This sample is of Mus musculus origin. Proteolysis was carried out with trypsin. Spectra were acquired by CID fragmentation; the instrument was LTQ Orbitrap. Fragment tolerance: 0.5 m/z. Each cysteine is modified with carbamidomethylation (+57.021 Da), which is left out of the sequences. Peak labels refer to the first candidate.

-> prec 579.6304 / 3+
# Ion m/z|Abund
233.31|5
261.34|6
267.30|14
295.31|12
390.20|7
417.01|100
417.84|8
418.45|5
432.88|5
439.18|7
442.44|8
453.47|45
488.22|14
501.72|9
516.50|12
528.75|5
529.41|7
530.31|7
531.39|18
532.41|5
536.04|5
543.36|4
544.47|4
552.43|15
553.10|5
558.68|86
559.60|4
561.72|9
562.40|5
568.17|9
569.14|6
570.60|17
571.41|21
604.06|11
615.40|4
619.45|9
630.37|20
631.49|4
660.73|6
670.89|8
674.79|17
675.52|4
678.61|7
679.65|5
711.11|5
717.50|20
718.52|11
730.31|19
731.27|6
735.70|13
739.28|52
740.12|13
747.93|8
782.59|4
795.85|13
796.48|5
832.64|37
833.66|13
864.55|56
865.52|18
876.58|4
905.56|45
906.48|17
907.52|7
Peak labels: 418.45 (y(4)) | 531.39 (y(5)) | 678.61 (y(6)) | 735.70 (y(7)) | 832.64 (y(8)) | 417.01 (y(8)++) | 674.79 (y(12)++) | 739.28 (y(13)++) | 261.34 (b(2)) | 390.20 (b(3)) | 905.56 (b(7)) | 453.47 (b(7)++) | 501.72 (b(8)++) | 530.31 (b(9)++) | 604.06 (b(10)++) | 711.11 (b(12)++) | 630.37 (b(5)-NH3) | 233.31 (a(2)) | 619.45 (a(5)) | 795.85 (y(14)++ or b(14)++) | 532.41 (y(5) 13C) | 631.49 (b(5)-NH3 13C) | 833.66 (y(8) 13C) | 906.48 (b(7) 13C)
Candidate: M(ox)LEEKEEPGFLTGLK, probability 99%
Modified residues: oxidation on M1 | Chemical formula: C77H125N17O26S | Matched intensity: 50% | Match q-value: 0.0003 | Protein's organism: Mus musculus